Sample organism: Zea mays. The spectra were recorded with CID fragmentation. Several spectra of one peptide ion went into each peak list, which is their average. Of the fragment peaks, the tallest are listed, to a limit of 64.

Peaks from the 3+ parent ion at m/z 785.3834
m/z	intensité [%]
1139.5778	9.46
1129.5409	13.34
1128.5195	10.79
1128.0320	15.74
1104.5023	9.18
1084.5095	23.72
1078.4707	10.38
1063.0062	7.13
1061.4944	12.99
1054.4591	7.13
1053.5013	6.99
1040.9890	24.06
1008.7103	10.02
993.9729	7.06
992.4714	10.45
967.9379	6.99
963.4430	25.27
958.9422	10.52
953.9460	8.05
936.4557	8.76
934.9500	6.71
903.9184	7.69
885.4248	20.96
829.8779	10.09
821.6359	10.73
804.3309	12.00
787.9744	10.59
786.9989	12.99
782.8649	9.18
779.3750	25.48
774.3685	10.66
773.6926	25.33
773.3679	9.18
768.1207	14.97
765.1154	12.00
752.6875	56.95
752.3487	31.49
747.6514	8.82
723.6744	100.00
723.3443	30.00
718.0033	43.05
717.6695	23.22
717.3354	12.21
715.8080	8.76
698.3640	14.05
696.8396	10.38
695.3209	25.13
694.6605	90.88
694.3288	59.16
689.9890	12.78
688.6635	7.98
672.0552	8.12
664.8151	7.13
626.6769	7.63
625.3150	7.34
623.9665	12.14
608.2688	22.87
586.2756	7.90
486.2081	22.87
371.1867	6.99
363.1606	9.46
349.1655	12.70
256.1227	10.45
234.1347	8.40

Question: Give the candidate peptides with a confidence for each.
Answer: VSSPDVITKPDHDESAEVVDSK
Confidence: confident, 99%
Also possible: n/a

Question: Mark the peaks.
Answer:
694.6605: y19³⁺ 13C
694.3288: y19³⁺
752.3487: b14-NH3²⁺
723.3443: y20³⁺
779.3750: p-H2O³⁺
963.4430: y9
1040.9890: y19²⁺
1084.5095: y20²⁺
486.2081: b5
608.2688: y11²⁺
885.4248: y16²⁺
1128.0320: y21²⁺
698.3640: b7
349.1655: y3
1128.5195: y21²⁺ 13C
256.1227: b3-H2O
992.4714: y18²⁺
1078.4707: y10
1139.5778: b11
1104.5023: b21²⁺
953.9460: b18²⁺
371.1867: b4
934.9500: y17²⁺